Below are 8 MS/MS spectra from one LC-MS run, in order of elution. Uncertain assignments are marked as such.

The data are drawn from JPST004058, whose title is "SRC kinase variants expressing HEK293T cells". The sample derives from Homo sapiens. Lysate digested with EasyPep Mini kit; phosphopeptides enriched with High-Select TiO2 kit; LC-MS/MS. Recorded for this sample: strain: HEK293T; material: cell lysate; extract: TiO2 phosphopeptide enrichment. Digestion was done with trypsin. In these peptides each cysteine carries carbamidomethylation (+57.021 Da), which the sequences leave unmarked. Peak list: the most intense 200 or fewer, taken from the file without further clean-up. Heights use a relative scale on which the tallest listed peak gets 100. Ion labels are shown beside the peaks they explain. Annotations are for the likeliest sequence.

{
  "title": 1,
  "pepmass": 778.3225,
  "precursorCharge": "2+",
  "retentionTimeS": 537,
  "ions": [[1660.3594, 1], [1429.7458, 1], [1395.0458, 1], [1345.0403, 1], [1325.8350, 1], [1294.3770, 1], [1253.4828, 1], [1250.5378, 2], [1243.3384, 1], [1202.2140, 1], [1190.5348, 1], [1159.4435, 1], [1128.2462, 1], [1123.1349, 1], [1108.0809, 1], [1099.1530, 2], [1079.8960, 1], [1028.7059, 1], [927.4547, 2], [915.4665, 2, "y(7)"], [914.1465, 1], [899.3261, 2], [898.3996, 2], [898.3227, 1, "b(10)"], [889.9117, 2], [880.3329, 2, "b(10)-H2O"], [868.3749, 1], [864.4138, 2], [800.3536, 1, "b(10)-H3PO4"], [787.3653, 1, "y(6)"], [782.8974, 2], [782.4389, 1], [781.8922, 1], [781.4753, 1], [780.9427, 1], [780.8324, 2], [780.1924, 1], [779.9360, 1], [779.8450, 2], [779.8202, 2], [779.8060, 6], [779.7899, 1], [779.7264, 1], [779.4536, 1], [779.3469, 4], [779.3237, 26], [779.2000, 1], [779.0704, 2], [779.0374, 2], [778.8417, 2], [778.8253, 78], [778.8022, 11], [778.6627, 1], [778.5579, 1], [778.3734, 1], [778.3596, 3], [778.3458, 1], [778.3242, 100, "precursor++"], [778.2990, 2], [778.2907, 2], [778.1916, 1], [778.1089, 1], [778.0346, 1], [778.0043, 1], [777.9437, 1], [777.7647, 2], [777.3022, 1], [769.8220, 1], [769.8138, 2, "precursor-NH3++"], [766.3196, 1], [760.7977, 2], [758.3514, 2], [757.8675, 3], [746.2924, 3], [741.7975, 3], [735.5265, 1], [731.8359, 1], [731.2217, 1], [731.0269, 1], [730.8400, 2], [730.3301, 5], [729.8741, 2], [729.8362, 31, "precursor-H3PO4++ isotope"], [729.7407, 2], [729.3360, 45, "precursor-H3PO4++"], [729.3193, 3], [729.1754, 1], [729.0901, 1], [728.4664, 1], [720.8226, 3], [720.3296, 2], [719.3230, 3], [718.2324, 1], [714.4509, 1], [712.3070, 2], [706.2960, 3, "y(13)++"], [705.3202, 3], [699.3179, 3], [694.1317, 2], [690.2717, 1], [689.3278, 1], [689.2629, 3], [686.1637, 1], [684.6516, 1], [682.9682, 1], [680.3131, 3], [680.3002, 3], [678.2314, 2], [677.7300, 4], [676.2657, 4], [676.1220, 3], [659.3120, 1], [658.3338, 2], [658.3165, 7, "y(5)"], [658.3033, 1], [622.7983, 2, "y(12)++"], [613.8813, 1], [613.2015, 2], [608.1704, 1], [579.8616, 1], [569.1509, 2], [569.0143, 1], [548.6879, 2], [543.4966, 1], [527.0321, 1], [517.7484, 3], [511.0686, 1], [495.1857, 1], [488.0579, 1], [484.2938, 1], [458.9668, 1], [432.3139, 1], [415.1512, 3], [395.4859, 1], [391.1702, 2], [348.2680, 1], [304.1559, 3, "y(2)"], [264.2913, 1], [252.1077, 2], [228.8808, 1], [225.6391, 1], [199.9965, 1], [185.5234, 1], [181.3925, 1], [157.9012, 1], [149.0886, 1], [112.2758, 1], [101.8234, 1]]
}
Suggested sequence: SGS(ph)GGGSAKEPQEER
Estimated confidence: moderate
Other candidates: S(ph)GSGGGSAKEPQEER, very weak

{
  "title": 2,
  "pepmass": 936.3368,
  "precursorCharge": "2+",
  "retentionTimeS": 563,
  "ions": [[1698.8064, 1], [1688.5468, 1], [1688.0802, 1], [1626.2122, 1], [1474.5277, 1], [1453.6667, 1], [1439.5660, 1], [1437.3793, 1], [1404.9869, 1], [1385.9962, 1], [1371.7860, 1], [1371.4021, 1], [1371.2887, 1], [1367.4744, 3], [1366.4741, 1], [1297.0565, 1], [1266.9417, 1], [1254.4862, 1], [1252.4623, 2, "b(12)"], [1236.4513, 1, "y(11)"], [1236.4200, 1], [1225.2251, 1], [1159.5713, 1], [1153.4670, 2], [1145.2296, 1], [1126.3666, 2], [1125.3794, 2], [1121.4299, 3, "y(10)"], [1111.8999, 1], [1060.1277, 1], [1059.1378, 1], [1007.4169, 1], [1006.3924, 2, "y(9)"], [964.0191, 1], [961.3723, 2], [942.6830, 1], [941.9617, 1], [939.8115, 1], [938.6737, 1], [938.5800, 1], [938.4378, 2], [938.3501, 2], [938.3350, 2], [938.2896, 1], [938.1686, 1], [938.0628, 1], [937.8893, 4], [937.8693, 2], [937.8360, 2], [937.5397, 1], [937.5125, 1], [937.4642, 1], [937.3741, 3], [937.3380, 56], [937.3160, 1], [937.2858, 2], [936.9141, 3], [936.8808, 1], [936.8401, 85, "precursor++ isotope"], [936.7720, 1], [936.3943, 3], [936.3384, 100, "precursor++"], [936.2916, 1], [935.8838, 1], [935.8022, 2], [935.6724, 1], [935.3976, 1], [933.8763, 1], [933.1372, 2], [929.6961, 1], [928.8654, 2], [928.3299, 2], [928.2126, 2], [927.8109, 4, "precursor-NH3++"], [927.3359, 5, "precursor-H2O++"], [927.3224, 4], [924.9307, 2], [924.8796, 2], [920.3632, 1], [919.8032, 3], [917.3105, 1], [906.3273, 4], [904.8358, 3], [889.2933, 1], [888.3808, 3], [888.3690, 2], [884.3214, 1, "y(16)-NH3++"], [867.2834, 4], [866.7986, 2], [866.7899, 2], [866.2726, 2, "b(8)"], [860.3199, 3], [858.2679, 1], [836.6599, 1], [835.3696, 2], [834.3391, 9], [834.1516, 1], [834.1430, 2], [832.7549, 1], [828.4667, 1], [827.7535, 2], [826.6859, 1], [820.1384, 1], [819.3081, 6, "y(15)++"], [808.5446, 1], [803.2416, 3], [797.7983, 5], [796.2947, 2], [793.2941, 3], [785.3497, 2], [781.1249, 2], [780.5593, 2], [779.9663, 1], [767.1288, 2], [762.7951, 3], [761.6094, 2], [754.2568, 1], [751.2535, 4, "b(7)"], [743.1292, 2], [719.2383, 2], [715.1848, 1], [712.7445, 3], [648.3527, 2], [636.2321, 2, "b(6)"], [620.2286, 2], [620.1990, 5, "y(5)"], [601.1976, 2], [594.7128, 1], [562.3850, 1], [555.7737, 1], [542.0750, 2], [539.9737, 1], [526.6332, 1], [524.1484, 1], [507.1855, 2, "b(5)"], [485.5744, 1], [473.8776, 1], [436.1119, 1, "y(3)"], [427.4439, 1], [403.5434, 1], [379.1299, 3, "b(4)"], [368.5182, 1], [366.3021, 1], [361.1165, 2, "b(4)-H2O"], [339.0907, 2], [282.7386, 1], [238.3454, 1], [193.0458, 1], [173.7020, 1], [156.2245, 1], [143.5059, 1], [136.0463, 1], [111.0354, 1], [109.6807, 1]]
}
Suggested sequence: SM(ox)GSQEDDSGNKPSSY(ph)S
Estimated confidence: strong
Other candidates: none

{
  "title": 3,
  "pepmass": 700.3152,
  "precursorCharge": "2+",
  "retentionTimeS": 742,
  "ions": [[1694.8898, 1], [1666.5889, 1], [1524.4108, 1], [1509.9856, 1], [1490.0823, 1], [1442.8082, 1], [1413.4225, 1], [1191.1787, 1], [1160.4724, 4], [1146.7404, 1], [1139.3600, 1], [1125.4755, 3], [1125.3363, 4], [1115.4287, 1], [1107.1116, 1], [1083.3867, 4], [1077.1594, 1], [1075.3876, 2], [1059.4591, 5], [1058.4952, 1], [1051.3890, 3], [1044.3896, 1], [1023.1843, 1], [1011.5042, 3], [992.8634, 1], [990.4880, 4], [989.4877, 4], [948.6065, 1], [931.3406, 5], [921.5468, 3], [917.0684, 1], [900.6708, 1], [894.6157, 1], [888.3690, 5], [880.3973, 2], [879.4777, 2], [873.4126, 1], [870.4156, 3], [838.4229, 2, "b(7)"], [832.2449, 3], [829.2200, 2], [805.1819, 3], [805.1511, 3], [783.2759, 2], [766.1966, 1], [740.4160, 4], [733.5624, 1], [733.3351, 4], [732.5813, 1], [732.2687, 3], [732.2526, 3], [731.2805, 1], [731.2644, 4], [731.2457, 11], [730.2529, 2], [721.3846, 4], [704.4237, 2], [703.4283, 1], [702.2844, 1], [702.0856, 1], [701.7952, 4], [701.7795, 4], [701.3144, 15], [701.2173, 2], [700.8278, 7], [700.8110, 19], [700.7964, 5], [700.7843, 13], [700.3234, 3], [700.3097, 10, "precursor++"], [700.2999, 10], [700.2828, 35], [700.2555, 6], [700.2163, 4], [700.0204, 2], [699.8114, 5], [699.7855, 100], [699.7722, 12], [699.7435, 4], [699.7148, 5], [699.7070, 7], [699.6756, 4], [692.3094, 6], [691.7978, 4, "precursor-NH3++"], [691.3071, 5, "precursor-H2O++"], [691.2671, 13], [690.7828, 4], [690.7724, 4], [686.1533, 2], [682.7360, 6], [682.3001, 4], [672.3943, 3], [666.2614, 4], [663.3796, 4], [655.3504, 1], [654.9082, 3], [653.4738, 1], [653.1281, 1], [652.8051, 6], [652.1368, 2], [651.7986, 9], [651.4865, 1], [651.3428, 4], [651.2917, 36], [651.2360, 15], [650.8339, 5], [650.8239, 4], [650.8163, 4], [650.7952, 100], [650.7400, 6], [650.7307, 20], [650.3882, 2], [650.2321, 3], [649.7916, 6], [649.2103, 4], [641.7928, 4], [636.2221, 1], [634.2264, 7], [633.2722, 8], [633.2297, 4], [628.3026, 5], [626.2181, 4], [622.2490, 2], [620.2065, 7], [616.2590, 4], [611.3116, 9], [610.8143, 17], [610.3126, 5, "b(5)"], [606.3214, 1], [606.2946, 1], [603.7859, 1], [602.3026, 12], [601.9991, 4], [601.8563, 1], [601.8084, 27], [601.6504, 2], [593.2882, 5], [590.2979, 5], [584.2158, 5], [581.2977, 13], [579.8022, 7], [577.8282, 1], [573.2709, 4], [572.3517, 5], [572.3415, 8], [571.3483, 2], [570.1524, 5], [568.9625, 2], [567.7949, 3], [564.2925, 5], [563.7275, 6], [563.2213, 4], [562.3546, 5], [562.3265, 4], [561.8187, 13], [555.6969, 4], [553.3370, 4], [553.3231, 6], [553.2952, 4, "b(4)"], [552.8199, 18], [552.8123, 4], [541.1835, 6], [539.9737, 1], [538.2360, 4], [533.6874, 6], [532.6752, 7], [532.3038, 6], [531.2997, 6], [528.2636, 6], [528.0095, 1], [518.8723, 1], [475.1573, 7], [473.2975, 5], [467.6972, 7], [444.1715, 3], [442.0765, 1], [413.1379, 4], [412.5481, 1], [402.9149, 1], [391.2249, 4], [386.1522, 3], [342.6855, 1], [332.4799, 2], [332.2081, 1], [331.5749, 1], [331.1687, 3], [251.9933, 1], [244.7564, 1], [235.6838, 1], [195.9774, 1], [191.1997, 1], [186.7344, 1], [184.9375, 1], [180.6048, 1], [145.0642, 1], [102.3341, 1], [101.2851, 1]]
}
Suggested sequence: LYYLGMPY(ph)GSR
Estimated confidence: weak
Other candidates: LYYLGMPYGS(ph)R, very weak; LYY(ph)LGMPYGSR, very weak

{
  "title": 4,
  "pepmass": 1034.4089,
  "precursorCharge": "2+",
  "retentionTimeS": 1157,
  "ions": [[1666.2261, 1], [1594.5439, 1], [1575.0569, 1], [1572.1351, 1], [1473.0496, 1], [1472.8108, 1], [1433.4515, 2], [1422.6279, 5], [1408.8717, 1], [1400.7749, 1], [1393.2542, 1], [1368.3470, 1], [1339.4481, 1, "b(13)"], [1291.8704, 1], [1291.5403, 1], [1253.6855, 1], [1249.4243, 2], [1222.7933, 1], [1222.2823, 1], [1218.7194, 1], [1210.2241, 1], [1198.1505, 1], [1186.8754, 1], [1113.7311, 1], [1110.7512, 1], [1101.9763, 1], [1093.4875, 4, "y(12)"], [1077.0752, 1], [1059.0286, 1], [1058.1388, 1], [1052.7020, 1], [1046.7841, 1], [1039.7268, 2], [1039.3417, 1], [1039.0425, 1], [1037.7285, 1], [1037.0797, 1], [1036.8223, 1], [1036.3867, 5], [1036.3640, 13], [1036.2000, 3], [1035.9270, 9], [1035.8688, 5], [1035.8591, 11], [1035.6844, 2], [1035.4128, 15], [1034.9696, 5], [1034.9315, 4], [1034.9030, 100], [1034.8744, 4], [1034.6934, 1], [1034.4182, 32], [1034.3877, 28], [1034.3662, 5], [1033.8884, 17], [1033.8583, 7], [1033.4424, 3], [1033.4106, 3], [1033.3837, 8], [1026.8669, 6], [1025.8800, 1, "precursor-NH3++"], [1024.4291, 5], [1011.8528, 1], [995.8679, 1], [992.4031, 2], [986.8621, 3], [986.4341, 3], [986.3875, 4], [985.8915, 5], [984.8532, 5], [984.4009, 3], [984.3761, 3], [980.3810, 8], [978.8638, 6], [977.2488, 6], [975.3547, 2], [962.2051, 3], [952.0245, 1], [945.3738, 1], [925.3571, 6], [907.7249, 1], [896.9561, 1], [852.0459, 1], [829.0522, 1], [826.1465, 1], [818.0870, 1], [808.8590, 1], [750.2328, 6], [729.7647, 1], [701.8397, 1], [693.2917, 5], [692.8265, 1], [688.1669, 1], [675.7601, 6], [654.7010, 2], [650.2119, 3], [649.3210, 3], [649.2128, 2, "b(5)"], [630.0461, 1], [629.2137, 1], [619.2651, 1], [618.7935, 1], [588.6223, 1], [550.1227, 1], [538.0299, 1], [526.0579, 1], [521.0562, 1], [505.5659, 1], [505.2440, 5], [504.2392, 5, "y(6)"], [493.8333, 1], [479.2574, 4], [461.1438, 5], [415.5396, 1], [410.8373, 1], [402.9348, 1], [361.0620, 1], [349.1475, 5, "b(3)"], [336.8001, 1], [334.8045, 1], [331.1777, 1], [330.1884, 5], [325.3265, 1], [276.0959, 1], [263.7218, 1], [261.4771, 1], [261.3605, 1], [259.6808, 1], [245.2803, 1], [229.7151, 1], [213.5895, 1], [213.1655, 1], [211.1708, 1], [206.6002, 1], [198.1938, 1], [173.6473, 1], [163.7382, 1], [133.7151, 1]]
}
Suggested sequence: GYQGY(ph)PGGDYSGGPQDGGAGK
Estimated confidence: moderate
Other candidates: none

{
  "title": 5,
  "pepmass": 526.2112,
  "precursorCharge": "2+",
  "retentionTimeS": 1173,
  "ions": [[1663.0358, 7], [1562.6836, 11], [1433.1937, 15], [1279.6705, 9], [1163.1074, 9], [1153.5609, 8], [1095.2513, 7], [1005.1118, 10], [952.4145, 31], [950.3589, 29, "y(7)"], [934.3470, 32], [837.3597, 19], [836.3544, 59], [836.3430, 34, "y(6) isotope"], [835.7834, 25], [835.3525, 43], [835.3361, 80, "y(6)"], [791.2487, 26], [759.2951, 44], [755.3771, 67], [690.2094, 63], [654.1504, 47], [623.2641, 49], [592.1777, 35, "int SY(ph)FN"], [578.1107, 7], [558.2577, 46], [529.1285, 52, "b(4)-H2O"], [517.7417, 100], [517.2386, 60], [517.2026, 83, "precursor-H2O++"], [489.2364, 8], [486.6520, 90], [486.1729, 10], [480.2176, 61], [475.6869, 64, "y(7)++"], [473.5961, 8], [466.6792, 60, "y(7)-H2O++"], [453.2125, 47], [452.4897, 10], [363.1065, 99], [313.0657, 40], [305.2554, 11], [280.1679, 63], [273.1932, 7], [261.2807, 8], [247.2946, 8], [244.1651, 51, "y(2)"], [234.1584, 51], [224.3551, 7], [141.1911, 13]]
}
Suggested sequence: TDSY(ph)FNPK
Estimated confidence: strong
Other candidates: none

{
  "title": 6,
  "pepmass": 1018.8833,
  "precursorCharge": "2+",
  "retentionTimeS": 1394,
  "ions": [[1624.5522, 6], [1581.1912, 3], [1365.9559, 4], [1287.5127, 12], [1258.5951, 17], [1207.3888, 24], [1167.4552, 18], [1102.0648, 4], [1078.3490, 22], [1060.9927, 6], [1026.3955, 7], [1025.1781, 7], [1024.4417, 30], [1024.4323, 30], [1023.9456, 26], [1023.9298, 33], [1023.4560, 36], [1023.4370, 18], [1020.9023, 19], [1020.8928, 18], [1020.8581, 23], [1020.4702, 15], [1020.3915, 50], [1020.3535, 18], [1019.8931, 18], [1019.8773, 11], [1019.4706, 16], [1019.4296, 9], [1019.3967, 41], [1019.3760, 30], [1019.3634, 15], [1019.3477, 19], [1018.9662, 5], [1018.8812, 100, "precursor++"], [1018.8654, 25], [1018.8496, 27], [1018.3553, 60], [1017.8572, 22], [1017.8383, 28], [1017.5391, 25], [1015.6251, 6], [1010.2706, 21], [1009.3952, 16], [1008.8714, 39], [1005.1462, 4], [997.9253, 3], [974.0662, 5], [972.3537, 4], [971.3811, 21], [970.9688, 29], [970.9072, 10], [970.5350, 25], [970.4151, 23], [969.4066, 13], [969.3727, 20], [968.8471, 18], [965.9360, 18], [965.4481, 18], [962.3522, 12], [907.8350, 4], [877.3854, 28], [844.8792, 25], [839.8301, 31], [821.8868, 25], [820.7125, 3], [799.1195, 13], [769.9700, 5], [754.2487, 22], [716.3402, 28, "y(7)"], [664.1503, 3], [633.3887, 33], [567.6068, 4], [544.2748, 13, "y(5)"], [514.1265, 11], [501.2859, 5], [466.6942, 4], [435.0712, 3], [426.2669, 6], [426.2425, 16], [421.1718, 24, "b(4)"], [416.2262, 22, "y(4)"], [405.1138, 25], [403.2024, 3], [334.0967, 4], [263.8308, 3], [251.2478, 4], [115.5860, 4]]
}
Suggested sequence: AYADSYYY(ph)EDGDQPGSR
Estimated confidence: weak
Other candidates: AYADSYY(ph)YEDGDQPGSR, very weak; AYADSY(ph)YYEDGDQPGSR, very weak

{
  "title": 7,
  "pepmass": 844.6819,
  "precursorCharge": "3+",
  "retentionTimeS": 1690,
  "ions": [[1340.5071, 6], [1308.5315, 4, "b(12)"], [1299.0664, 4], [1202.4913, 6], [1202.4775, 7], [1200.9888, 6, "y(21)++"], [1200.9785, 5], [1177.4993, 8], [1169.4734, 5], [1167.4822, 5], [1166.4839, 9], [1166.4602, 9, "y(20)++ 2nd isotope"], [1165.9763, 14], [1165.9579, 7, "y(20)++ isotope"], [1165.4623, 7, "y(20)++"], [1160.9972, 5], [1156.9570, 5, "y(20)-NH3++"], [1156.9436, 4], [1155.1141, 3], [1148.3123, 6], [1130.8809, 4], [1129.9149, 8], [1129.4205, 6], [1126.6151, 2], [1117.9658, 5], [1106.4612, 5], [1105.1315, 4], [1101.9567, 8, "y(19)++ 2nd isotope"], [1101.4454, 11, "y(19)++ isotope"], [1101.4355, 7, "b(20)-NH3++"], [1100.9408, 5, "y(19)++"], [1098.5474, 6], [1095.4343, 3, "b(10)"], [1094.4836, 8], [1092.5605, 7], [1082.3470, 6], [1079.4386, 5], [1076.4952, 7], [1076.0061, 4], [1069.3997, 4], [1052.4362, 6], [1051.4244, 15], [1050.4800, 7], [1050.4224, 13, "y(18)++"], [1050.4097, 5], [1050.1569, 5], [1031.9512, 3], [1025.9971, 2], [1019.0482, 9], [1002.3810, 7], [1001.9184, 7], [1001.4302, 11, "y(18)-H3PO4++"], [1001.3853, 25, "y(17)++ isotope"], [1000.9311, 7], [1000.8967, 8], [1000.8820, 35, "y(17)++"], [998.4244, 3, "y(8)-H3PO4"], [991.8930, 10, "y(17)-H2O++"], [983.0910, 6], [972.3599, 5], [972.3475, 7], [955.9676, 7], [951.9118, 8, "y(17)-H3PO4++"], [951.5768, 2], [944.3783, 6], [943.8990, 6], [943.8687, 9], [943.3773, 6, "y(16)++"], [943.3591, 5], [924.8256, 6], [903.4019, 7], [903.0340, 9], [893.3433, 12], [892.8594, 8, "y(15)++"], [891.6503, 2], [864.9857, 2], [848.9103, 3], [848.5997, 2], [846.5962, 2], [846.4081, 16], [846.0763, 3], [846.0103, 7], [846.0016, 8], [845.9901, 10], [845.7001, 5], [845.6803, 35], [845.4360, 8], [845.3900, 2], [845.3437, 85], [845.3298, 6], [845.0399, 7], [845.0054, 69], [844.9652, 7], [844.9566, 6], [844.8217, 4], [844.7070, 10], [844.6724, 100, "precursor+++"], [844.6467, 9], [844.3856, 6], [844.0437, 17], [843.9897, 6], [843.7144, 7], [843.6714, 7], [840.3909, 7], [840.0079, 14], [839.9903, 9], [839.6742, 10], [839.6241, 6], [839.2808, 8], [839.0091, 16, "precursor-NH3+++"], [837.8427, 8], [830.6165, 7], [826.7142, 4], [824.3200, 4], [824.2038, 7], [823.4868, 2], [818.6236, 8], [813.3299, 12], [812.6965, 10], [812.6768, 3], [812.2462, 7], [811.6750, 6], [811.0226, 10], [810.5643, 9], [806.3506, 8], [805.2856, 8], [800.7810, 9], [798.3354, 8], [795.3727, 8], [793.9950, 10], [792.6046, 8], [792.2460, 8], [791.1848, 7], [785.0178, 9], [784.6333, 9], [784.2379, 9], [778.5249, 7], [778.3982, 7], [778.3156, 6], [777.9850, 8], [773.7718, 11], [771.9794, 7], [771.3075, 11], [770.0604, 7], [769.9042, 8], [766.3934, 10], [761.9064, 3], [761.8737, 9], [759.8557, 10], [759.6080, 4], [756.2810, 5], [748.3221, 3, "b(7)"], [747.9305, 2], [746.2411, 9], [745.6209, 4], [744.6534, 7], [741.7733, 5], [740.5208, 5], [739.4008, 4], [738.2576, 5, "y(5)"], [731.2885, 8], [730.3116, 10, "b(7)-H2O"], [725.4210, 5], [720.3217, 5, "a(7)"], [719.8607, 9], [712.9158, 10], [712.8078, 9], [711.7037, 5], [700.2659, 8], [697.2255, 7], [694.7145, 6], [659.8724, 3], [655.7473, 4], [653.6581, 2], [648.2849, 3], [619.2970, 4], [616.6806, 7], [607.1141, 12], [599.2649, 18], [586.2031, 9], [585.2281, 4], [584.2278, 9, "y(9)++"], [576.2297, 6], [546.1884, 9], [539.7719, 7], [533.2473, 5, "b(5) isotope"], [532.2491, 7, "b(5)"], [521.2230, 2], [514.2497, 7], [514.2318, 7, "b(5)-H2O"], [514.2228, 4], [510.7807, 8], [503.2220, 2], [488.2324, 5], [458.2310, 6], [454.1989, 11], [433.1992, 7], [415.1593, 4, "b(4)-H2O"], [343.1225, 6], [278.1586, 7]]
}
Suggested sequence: MAETVDTSEMVNGATEQRTS(ph)S(ph)K
Estimated confidence: very weak
Other candidates: MAETVDTSEMVNGAT(ph)EQRTSS(ph)K, very weak; MAETVDTSEMVNGAT(ph)EQRTS(ph)SK, very weak; MAETVDTSEMVNGATEQRT(ph)S(ph)SK, very weak

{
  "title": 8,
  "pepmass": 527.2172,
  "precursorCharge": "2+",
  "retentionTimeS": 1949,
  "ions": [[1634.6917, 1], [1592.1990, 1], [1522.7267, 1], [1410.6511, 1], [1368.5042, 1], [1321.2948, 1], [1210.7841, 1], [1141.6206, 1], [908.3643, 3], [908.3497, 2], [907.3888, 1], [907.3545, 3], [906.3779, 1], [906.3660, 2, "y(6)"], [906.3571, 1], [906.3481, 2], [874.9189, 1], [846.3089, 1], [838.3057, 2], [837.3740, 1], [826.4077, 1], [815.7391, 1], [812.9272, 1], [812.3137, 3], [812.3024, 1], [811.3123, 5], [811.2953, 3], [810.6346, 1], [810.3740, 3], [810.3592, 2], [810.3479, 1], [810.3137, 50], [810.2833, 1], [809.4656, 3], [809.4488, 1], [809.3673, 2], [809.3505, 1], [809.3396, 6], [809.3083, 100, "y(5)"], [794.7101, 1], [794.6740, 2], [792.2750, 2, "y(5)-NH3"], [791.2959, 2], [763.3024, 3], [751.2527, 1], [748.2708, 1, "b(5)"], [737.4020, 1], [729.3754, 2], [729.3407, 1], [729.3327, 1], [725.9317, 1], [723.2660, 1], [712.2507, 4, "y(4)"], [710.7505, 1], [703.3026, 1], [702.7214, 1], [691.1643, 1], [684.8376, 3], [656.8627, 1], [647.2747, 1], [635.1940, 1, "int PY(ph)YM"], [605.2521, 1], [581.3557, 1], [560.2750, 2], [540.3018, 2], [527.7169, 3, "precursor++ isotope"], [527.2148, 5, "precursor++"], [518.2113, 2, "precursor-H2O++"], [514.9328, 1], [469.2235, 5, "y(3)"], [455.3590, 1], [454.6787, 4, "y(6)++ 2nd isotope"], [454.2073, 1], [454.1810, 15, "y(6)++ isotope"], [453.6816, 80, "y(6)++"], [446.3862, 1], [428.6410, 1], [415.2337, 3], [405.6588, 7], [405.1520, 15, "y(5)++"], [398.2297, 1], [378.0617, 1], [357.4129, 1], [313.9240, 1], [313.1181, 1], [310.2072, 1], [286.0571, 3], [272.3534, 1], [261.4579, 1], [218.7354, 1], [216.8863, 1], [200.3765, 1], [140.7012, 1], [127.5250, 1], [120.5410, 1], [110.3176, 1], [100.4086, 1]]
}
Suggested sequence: FPPY(ph)YMR
Estimated confidence: strong
Other candidates: none